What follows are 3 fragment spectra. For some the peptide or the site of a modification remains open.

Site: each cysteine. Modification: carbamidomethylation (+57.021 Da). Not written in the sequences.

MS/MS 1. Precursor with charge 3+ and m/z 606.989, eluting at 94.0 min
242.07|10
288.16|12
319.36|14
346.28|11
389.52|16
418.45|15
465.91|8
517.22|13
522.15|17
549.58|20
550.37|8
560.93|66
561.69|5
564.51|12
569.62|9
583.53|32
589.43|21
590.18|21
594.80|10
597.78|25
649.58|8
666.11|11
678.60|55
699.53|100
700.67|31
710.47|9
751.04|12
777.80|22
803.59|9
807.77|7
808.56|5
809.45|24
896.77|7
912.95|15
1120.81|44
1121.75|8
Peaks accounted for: 319.36 = y3 | 418.45 = y4 | 549.58 = y5 | 678.60 = y6 | 777.80 = y7 | 389.52 = y7^2 | 1120.81 = y10 | 560.93 = y10^2 | 699.53 = b6 | 522.15 = b9^2 | 751.04 = b13^2 | 583.53 = b5-NH3 | 700.67 = b6+i | 1121.75 = y10+i
Top candidate: MKINIVPDMVEMVTAK 90%
Theoretical neutral mass: 1817.9453 Da
Bond coverage: 6 of 15
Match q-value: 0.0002
From protein: Nebulin (Neb, A0A571BF58)
Location: 5511-5526

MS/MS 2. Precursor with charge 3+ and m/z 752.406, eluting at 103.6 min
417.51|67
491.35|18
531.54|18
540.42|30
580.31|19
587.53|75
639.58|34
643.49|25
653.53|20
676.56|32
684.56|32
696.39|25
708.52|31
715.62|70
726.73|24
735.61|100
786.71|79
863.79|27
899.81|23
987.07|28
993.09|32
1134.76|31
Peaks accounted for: 417.51 = y3 | 587.53 = y5 | 715.62 = y6 | 899.81 = y8 | 684.56 = b7 | 735.61 = b14^2 | 863.79 = b17^2 | 726.73 = b14-H2O^2 | 786.71 = y7 or y14^2
Top candidate: ALGSNLQTENLQSLAQGLLER 90%
Theoretical neutral mass: 2254.1917 Da
Bond coverage: 7 of 20
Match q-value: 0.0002
From protein: Connector enhancer of kinase suppressor of Ras 1 (Cnksr1, A2A9K7)
Location: 69-89

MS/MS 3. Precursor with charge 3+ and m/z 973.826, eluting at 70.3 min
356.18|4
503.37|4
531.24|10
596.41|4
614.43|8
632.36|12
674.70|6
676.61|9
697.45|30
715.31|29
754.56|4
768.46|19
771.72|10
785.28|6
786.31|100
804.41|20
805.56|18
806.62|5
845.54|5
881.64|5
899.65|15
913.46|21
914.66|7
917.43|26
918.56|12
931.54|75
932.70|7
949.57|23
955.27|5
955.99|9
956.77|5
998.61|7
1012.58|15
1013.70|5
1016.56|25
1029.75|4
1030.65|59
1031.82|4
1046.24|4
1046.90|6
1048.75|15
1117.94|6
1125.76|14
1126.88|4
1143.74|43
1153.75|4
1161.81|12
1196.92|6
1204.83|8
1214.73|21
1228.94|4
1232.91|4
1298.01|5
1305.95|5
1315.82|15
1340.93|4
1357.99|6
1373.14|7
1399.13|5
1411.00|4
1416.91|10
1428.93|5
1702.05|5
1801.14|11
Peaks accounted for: no ion series assigned
Top candidate: none found

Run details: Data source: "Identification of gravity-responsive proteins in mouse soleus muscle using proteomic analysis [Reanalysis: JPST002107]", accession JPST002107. Sample organism: Mus musculus. enzyme=trypsin. Precursors were fragmented using CID; instrument: LTQ Orbitrap Elite. Fragment masses are of low resolution, good to about 0.5 m/z.